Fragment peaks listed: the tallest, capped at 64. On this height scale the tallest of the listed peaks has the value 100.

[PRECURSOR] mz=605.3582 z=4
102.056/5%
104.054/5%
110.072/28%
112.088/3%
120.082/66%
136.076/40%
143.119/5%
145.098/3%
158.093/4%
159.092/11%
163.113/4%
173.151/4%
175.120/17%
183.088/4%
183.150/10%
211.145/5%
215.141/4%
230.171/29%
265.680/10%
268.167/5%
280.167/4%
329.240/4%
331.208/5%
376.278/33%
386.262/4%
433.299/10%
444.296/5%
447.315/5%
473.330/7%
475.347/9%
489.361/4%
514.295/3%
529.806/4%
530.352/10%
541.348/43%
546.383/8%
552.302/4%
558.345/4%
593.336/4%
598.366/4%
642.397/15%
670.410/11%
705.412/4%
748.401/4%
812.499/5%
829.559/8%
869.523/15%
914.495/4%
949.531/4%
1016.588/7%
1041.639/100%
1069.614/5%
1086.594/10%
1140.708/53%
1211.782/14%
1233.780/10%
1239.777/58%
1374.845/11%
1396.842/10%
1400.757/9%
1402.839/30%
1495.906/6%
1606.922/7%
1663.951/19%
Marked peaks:
102.056 → Imm-E
112.088 → Imm-R-NH3
120.082 → Imm-F
136.076 → Imm-Y
158.093 → y1-NH3
175.120 → y1
183.150 → internal-PL-CO
211.145 → internal-PL
215.141 → internal-LT
230.171 → cleaved tag
268.167 → internal-PLG
331.208 → y3
444.296 → y4
541.348 → y5
642.397 → y6
812.499 → y8
829.559 → b3
869.523 → y9
1016.588 → y10
1041.639 → b5
1140.708 → b6
1211.782 → a7
1239.777 → b7
1374.845 → a8
1402.839 → b8
1606.922 → b10
1663.951 → b11
Candidates:
- [+229.1629]-ELK[+229.1629]PDVVYFGGLTPLGVR - 0.99
Elemental formula: C108[13C]8H186N24[15N]2O29; Calculated monoisotopic mass: 2417.4088 Da; Error: -2.1 ppm; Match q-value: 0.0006; From protein: ABC-type transporter, periplasmic component: HAAT family (livK3, Q0JZN4); Location: 220-237; Species: Cupriavidus necator; Measured neutral mass: 2417.404 Da; Order not shown by the fragments: E1-K3, P4-D5, G16-V17

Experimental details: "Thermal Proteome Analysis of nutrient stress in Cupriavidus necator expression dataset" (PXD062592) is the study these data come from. Taxonomy: Cupriavidus necator H16. The sample: strain: H16; material: cells. The proteins had been digested by trypsin. The instrument in this experiment was Q Exactive. Multiply charged fragments may be listed at their singly charged m/z, since the data were charge-deconvoluted.